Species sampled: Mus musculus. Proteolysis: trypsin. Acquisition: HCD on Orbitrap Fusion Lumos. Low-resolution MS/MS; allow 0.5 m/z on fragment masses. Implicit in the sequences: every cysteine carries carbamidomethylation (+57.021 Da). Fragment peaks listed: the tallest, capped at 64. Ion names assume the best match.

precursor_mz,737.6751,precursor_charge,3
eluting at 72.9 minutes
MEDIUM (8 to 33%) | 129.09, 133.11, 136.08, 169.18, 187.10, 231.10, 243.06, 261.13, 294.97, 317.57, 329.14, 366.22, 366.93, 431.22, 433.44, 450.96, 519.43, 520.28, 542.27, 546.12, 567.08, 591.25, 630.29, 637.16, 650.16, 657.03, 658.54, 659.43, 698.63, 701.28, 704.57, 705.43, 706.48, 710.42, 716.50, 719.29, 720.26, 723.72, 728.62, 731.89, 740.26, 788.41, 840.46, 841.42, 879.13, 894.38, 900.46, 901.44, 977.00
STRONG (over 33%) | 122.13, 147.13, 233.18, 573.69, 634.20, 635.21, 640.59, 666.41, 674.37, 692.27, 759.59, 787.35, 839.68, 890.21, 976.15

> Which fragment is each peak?
  431.22 y3 +KQR
  546.12 y4 +D
  674.37 y5 +Q
  787.35 y6 +L
  900.46 y7 +L
  450.96 y7++
  666.41 y11++
  759.59 y13++ +AD
  839.68 y14++ +C
  890.21 y15++ +T
  976.15 y17++ +GD
  261.13 b2 +M[Oxidation]L
  243.06 b2-H2O
  233.18 a2
  731.89 parent-H2O+++
  788.41 y6 iso1

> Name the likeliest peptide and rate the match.
1) M[Oxidation]LGDTCADCGTILLQDKQR - 0.99

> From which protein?
Protein ZNRD2 (Znrd2, P56873), residues 48 to 66; it is shared, with other genes numbering 2.

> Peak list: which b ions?
b2.

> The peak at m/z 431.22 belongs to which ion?
m/z 431.22, ion y3, the last 3 residues (KQR), charge 1+.

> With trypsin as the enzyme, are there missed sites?
1 (after K17).